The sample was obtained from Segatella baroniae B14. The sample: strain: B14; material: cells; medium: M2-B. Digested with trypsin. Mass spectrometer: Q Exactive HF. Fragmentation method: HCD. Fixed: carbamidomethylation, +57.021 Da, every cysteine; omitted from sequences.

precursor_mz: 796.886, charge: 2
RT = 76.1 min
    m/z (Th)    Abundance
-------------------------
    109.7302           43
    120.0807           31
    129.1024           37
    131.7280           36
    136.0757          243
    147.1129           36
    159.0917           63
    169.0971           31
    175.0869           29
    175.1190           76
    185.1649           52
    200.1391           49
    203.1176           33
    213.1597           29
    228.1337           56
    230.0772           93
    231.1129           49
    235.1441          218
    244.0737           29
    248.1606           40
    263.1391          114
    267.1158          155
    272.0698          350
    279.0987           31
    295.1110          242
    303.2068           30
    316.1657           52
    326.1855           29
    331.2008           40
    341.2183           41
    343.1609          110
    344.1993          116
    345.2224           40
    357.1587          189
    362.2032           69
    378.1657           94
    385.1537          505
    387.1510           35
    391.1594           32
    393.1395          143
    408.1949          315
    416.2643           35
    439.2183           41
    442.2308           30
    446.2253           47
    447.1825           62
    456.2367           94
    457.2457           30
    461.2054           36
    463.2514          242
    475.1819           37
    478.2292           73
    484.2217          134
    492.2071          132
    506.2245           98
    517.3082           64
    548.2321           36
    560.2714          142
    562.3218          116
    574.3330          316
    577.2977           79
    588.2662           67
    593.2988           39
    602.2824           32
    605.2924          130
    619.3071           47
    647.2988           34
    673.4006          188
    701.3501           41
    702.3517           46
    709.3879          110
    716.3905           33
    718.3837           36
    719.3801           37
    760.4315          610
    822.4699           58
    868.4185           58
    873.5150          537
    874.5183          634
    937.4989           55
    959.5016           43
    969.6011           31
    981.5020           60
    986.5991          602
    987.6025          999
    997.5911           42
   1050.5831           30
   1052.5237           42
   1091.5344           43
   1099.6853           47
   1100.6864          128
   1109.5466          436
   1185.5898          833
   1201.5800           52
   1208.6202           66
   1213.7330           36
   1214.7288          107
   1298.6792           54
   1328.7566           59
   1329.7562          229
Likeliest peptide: CQ[-17.0265]LVGDDLFVTNTK
Conf.: favoured
Next best: none in contention
Measured neutral mass: 1591.757 Da
Assigned peaks: 120.0807 = immonium F | 129.1024 = y1-18 | 147.1129 = y1 | 244.0737 = a2 | 248.1606 = y2 | 272.0698 = b2 | 357.1587 = a3 | 362.2032 = y3 | 385.1537 = b3 | 387.1510 = internal-VGDD | 446.2253 = y4-17 | 463.2514 = y4 | 484.2217 = b4 | 562.3218 = y5 | 709.3879 = y6 | 822.4699 = y7 | 937.4989 = y8 | 1052.5237 = y9 | 1091.5344 = y10-18 | 1109.5466 = y10 | 1208.6202 = y11